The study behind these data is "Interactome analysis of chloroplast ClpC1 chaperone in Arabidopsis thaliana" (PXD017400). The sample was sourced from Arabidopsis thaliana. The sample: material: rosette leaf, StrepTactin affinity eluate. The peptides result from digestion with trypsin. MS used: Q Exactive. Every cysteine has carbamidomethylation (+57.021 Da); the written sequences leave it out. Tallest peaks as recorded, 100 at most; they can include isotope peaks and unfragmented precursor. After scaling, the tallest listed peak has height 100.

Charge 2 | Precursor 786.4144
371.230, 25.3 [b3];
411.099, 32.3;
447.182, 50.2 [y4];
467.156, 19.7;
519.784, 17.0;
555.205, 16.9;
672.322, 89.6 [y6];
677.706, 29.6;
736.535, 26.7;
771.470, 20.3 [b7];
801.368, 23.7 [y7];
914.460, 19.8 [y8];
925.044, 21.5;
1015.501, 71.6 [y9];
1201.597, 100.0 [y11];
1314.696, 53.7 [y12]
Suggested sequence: EKISVTLEPKPDES
Posterior probability: 90%
Other contenders: none in contention
Modifications: none
Chemical formula: C68H114N16O26
Theoretical neutral mass: 1570.8090 Da
Precursor mass error: +3.3 ppm
Explained intensity: 73%
Backbone bonds with an ion: 7 of 13
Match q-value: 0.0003